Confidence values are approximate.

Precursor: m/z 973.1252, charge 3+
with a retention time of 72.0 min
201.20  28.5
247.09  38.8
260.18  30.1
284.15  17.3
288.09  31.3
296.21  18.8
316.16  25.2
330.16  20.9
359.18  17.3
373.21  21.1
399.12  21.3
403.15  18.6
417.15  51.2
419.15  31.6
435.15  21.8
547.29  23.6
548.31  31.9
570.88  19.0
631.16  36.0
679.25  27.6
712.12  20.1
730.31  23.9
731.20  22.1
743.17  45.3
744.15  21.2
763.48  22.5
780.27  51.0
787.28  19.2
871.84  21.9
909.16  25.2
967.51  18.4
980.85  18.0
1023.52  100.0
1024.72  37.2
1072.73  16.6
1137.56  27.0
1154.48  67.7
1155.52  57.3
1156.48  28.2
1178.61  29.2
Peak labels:
* 247.09 = b2
* 288.09 = y2
* 316.16 = b3-H2O or b6 2+
* 417.15 = b4-H2O
* 419.15 = y3
* 435.15 = b4
* 548.31 = y4
* 631.16 = b6
* 679.25 = y5
* 730.31 = b7
* 780.27 = y6
* 787.28 = b8 or y13 2+
* 1023.52 = y8
* 1024.72 = y8 iso1
* 1154.48 = y9
* 1155.52 = y9 iso1
Best match: VM(+15.99)STPVVGQFDPAFTGIMNETMEMLR
Assignment confidence: secure
Calculated monoisotopic mass: 2916.3530 Da; Precursor error: +0.3 ppm; Cleavages seen: 11 of 25; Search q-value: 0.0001; Source protein: (S)-ureidoglycine--glyoxylate transaminase (pucG, O32148); Position in protein: 29-54; Neutral mass: 2916.354 Da

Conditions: Material from Bacillus subtilis subsp. subtilis NCIB 3610 = ATCC 6051 = DSM 10 was analysed. Sample details: strain: NCIB 3610; material: pellicle biofilm cells; time: 32 h. Protein digestion was performed with trypsin. Tandem mass spectra were obtained by HCD. MS2 resolution: low (0.5 m/z tolerance).